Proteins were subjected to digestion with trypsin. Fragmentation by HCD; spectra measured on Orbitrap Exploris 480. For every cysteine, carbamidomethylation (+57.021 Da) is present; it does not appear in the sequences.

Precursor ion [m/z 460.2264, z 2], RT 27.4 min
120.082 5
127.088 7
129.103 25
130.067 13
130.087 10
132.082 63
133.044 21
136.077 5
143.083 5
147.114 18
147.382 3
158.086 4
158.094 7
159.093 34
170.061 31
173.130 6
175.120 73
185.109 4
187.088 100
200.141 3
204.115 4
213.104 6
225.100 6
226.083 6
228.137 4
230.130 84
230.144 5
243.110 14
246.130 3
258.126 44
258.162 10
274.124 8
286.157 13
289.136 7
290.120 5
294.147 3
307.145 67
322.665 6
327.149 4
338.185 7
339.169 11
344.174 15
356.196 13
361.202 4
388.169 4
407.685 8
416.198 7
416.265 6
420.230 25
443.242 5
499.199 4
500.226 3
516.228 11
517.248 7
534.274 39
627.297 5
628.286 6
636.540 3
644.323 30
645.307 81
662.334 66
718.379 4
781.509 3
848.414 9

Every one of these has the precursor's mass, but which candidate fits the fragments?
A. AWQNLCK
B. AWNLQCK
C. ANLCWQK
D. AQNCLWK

Select A (AWQNLCK). Matches (b and y ions) = 8 for A, 5 for B, 2 for C and 2 for D.

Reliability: 99%
Fragment ions: y1-H2O at 129.103; y1-NH3 at 130.087; Imm-C(cam) at 133.044; y1 at 147.114; Imm-W at 159.093; internal NL-CO at 200.141; internal NL at 228.137; a2 at 230.130; internal QN at 243.110; internal LC-CO at 246.130; b2 at 258.126; internal LC at 274.124; y2-H2O at 289.136; y2-NH3 at 290.120; y2 at 307.145; internal QNL at 356.196; internal NLC at 388.169; y6-NH3^2 at 416.198; y3 at 420.230; b4 at 500.226; internal QNLC at 516.228; y4-NH3 at 517.248; y4 at 534.274; y5-NH3 at 645.307; y5 at 662.334; y6 at 848.414